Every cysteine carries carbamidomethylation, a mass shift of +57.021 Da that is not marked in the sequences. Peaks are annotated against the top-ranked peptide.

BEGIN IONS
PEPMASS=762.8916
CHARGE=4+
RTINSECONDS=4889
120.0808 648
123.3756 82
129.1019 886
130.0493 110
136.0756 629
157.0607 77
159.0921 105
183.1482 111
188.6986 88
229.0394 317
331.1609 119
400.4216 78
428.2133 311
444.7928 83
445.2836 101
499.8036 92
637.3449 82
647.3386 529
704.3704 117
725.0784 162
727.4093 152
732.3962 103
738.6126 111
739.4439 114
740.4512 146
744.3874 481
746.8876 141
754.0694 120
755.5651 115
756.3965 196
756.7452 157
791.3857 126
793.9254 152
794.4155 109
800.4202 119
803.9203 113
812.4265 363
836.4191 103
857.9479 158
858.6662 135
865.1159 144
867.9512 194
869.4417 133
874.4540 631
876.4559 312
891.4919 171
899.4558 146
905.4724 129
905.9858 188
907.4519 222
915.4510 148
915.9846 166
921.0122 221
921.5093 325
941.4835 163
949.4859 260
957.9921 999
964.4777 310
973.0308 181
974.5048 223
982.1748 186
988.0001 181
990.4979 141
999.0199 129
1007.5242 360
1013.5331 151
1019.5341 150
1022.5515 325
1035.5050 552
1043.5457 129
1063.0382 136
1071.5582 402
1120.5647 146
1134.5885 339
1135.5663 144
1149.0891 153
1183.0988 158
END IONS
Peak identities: y3 331.1609, y4 428.2133, y14^2 812.4265, y16^2 957.9921, y17^2 1007.5242, y19^2 1071.5582, b5 647.3386, b6 744.3874, b7 907.4519, b8 964.4777, b9 1035.5050, b10 1134.5885, b15^2 876.4559, b22^3 874.4540, y13-H2O^2 746.8876, y14-NH3^2 803.9203, y16-NH3^2 949.4859, y17-NH3^2 999.0199, y19-NH3^2 1063.0382, b15-NH3^2 867.9512, imm. F 120.0808, imm. Y 136.0756
Peptide call: KELFEPYGAVYQINVLRDRSQNPPQS, 90%
PTMs: none | Chemical formula: C136H210N38O42 | Monoisotopic mass: 3047.5465 Da | Cleavages seen: 10 of 25 | Protein: CUGBP Elav-like family member 2 (CELF2, O95319)

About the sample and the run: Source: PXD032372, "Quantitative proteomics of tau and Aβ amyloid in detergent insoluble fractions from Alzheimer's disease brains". organism=Homo sapiens. For digestion, Lys-N was used. Run on Orbitrap Eclipse, fragmented with HCD.